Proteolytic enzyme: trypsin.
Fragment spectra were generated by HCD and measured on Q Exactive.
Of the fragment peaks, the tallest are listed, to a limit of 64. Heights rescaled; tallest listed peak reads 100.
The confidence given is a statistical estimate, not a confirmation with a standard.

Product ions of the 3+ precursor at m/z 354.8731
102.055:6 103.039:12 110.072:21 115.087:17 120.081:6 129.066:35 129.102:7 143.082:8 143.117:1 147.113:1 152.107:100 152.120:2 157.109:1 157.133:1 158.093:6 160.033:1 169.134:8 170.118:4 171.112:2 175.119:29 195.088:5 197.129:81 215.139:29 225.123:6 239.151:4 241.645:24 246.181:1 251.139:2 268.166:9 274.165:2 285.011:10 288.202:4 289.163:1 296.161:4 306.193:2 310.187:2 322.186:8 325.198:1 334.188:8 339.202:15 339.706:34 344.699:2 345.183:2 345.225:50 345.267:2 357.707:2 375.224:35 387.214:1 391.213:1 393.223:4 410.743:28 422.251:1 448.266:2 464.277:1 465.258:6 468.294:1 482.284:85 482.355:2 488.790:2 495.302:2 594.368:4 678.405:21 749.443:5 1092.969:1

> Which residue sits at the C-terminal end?
It is arginine (R).

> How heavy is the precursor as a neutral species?
Evaluating 3 × (m/z − 1.00728) gives 1061.597 Da.

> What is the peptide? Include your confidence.
1) EIAAK(cr)HGIR, confident, 99%

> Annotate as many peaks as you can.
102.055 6 a1
103.039 12 unknown
110.072 21 H immonium
115.087 17 AA-CO internal
120.081 6 unknown
129.066 35 unknown
129.102 7 unknown
143.082 8 AA internal
143.117 1 GI-CO internal
147.113 1 unknown
152.107 100 unknown
152.120 2 unknown
157.109 1 y1-H2O
157.133 1 unknown
158.093 6 y1-NH3
160.033 1 unknown
169.134 8 unknown
170.118 4 unknown
171.112 2 GI internal
175.119 29 y1
195.088 5 HG internal
197.129 81 unknown
215.139 29 a2
225.123 6 b2-H2O
239.151 4 unknown
241.645 24 y4 2+
246.181 1 unknown
251.139 2 unknown
268.166 9 AK(cr) internal
274.165 2 y7 3+
285.011 10 unknown
288.202 4 y2
289.163 1 unknown
296.161 4 b3-H2O
306.193 2 K(cr)H-CO internal
310.187 2 unknown
322.186 8 unknown
325.198 1 unknown
334.188 8 K(cr)H internal
339.202 15 AAK(cr) internal
339.706 34 y5 2+
344.699 2 unknown
345.183 2 unknown
345.225 50 y3
345.267 2 unknown
357.707 2 unknown
375.224 35 y6 2+
387.214 1 unknown
391.213 1 unknown
393.223 4 unknown
410.743 28 y7 2+
422.251 1 unknown
448.266 2 unknown
464.277 1 unknown
465.258 6 y4-NH3
468.294 1 unknown
482.284 85 y4
482.355 2 unknown
488.790 2 unknown
495.302 2 unknown
594.368 4 unknown
678.405 21 y5
749.443 5 y6
1092.969 1 unknown